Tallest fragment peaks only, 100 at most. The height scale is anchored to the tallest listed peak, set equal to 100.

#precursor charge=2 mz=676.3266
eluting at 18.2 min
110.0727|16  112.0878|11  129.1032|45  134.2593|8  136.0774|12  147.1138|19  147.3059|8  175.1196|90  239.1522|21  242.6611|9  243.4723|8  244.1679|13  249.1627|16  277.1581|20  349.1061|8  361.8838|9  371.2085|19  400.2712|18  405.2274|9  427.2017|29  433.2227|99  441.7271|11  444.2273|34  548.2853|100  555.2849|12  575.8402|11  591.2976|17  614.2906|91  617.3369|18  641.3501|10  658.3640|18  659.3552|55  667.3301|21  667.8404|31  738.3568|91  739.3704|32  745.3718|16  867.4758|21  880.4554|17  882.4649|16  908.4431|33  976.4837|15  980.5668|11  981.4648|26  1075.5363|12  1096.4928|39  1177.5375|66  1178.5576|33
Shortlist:
  VRDQDFFPGDR [99%]
Theoretical neutral mass: 1350.6317 Da
Share of listed intensity explained: 44%
Bond coverage: 7 of 10
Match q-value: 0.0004
Organism: Acididesulfobacillus acetoxydans
Observed mass: 1350.639 Da
Order taken from the database: V1-R2, P8-D10
What each peak is: 112.0878 imm R-NH3; 175.1196 y1; 239.1522 b2-NH3; 371.2085 b3; 427.2017 y7^2+; 444.2273 y4; 591.2976 y5; 614.2906 b5; 667.3301 precursor-H2O^2+; 738.3568 y6; 908.4431 b7; 981.4648 y8; 1096.4928 y9; 1177.5375 b10

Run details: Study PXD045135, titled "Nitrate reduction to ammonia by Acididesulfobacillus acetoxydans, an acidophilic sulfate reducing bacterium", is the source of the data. Sample origin: Acididesulfobacillus acetoxydans. Recorded for this sample: strain: DSM 29876; material: cells; medium: anoxic basal medium with glycerol and yeast extract; time: mid-exponential phase; treatment: nitrate as electron acceptor (20 mM nitrate). Protease: trypsin. Data were collected with HCD fragmentation on Orbitrap Exploris 480.